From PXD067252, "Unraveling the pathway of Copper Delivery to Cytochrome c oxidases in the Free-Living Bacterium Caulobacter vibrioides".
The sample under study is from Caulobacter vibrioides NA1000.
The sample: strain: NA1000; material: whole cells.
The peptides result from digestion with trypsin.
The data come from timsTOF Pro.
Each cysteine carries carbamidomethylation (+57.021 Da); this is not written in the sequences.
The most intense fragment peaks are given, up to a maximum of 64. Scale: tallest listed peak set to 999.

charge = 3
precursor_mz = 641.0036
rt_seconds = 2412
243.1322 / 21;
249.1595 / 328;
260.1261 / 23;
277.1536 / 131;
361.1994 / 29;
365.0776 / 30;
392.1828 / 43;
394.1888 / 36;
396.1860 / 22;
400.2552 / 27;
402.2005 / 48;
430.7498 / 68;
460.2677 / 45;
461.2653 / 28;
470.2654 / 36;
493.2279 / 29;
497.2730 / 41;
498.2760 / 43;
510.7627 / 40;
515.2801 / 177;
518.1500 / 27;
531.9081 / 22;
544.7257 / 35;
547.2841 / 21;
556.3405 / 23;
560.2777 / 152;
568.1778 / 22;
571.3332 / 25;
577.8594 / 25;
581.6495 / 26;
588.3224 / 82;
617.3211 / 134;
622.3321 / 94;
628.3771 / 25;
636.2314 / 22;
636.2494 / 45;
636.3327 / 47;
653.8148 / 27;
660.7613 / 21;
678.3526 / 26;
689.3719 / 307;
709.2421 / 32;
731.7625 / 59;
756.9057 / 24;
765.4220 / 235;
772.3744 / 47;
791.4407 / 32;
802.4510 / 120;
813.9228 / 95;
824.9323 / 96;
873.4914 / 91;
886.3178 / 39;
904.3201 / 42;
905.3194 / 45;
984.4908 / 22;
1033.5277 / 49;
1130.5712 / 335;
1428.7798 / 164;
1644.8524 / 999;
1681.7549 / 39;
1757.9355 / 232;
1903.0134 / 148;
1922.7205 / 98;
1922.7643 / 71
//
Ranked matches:
- YIDTGKLPCALTQVWR [99%]
PTMs: only the fixed ones
Formula: C87H137N23O24S
Share of listed intensity explained: 67%
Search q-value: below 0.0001
Species: Caulobacter vibrioides
Order not fixed by the main ion series: G5-K6, W15-R16
Ions assigned:
361.1994,y2
460.2677,y3
588.3224,y4
689.3719,y5
802.4510,y6
873.4914,y7
1033.5277,y8
1130.5712,y9
622.3321,y10²⁺
1428.7798,y12
765.4220,y13²⁺
1644.8524,y14
1757.9355,y15
277.1536,b2
392.1828,b3
493.2279,b4
678.3526,b6
791.4407,b7
560.2777,b10²⁺
756.9057,y13-NH3²⁺
813.9228,y14-H2O²⁺
249.1595,a2
400.2552,int. TGKL
402.2005,int. DTGK